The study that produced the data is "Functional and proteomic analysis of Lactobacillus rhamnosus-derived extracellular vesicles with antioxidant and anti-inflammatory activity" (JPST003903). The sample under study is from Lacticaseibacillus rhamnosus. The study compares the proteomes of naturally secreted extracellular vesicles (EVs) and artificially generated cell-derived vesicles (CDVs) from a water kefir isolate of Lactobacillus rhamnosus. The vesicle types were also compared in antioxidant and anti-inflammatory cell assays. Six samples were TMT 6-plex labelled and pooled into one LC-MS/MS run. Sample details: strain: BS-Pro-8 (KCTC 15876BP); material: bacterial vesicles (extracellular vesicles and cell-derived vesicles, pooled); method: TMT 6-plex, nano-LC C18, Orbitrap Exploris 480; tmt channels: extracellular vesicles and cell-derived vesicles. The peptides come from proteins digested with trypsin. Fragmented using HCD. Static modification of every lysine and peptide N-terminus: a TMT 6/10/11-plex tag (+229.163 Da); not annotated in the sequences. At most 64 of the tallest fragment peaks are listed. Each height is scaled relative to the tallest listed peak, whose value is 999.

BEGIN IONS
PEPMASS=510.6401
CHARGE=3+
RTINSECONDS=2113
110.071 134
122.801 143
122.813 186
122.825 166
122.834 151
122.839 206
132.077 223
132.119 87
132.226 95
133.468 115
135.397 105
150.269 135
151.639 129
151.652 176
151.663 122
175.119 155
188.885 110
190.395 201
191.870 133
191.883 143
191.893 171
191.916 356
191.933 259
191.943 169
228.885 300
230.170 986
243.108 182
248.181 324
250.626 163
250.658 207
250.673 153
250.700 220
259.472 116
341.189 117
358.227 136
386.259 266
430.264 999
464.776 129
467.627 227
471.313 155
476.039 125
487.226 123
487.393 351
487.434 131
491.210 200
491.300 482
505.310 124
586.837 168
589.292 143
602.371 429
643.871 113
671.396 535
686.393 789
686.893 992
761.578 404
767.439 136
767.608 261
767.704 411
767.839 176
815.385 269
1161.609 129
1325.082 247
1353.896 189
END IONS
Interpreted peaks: 505.310 [y2]; 602.371 [y3]; 430.264 [y5²⁺]; 586.837 [y8²⁺]; 358.227 [b1]; 471.313 [b2]; 671.396 [b4]; 464.776 [b6²⁺]; 230.170 [tag ion]
Proposed sequence: QLAETRPKE
Confidence in the match: 0.95
Mods: only the fixed ones
Formula: C61[13C]8H118N16[15N]2O20
Monoisotopic mass: 1528.8979 Da
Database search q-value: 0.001
Order not fixed by the main ion series: A3-E4, T5-R6, K8-E9